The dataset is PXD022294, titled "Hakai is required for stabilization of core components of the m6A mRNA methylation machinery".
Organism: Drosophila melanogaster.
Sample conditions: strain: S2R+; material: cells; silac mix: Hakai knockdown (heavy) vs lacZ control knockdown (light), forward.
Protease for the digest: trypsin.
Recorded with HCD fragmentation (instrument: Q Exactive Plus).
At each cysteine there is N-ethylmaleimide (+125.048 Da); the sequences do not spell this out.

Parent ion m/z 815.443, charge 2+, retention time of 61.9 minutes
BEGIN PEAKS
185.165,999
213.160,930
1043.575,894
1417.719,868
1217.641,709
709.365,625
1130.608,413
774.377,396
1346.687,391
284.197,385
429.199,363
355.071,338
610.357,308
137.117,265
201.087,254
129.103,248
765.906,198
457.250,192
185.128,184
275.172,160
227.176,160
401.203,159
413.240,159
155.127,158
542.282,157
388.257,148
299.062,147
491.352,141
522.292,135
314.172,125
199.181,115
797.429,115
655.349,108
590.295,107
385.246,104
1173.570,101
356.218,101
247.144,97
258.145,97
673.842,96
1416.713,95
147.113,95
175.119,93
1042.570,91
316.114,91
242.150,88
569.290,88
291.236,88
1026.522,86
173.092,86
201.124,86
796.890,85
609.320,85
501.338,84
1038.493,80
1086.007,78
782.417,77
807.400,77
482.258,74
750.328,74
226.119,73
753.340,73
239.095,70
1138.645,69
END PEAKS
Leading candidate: VLAESSPYYESLK[+8.0142]K[+8.0142]
Conf.: 99%
Also possible: -
Molecular formula: C62[13C]12H116N12[15N]4O24; Intensity explained: 64%; Backbone bonds with an ion: 9 of 13; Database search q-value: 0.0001; Source protein: Heat shock protein 75 kDa, mitochondrial (Trap1, A1Z6L9); Residues: 495-508; Protein's organism: Drosophila melanogaster; Measured neutral mass: 1628.871 Da; Stretches of unproven order: P7-E10, S11-L12
Annotation:
BEGIN PEAKS
185.165,999 a2
213.160,930 b2
1043.575,894 y8
1417.719,868 y12
1217.641,709 y10
709.365,625 y12++
1130.608,413 y9
774.377,396 unassigned
1346.687,391 y11
284.197,385 b3
429.199,363 unassigned
355.071,338 unassigned
610.357,308 unassigned
137.117,265 y1-H2O
201.087,254 AE internal
129.103,248 unassigned
765.906,198 y13++
457.250,192 unassigned
185.128,184 LA internal
275.172,160 unassigned
227.176,160 unassigned
401.203,159 LAES internal
413.240,159 b4
155.127,158 y1
542.282,157 unassigned
388.257,148 unassigned
299.062,147 unassigned
491.352,141 y4
522.292,135 y8++
314.172,125 LAE internal
199.181,115 unassigned
797.429,115 unassigned
655.349,108 unassigned
590.295,107 unassigned
385.246,104 a4
1173.570,101 unassigned
356.218,101 unassigned
247.144,97 unassigned
258.145,97 unassigned
673.842,96 y11++
1416.713,95 unassigned
147.113,95 unassigned
175.119,93 unassigned
1042.570,91 unassigned
316.114,91 unassigned
242.150,88 unassigned
569.290,88 b6-H2O
291.236,88 y2
1026.522,86 unassigned
173.092,86 AE-CO internal
201.124,86 SL internal
796.890,85 unassigned
609.320,85 y10++
501.338,84 unassigned
1038.493,80 unassigned
1086.007,78 unassigned
782.417,77 unassigned
807.400,77 unassigned
482.258,74 b5-H2O
750.328,74 unassigned
226.119,73 unassigned
753.340,73 unassigned
239.095,70 unassigned
1138.645,69 unassigned
END PEAKS